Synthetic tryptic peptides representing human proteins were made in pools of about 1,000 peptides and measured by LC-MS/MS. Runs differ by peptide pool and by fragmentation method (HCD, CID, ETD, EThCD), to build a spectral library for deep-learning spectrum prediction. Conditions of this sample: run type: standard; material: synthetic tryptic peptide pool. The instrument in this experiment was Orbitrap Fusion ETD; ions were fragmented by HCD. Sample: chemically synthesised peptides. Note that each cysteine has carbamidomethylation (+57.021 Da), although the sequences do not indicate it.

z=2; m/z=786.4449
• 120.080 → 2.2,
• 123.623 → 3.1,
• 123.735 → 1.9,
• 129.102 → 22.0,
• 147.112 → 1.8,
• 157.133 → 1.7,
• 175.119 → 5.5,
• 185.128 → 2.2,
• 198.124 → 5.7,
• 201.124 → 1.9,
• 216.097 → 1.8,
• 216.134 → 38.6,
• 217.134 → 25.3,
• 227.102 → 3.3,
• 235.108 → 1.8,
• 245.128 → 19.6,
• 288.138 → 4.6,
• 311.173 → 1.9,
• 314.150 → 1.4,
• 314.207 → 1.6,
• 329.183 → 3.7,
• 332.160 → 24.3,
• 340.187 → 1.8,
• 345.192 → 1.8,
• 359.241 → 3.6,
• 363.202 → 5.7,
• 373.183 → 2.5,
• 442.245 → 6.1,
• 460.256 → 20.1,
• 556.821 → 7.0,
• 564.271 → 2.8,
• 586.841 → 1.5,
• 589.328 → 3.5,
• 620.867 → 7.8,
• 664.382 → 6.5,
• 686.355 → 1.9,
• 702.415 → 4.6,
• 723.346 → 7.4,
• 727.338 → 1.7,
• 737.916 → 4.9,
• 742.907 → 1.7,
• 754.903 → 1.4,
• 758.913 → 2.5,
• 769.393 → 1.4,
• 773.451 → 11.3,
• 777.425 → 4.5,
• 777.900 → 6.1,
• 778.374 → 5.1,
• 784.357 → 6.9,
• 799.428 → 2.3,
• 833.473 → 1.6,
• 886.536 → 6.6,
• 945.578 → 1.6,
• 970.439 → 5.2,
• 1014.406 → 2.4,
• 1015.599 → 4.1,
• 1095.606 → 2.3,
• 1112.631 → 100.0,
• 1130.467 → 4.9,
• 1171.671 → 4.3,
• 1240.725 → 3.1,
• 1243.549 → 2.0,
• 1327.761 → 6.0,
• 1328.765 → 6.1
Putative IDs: {"PFSKPEIALTEALR": "99%"}
Formula: C72H118N18O21 | Calculated monoisotopic mass: 1570.8719 Da | Precursor mass error: +2.1 ppm | Explained intensity: 75% | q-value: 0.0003 | Residues the ladder does not order: P5-E6, T10-E11, A12-L13
Ions assigned:
immonium F: 120.08
IA-CO internal: 157.13
y1: 175.12
IA internal: 185.13
SK-H2O internal: 198.12
SK internal: 216.13
a2: 217.13
PE internal: 227.10
FS internal: 235.11
b2: 245.13
b3-H2O: 314.15
b3: 332.16
PEI internal: 340.19
FSK-H2O internal: 345.19
y3: 359.24
FSK internal: 363.20
b4-H2O: 442.25
b4: 460.26
y10++: 556.82
y5: 589.33
y11++: 620.87
y12++: 664.38
b6: 686.36
y6: 702.42
y13++: 737.92
y7: 773.45
b7: 799.43
y8: 886.54
y10-NH3: 1095.61
y10: 1112.63
y11: 1240.73
y12: 1327.76
y12 13C: 1328.77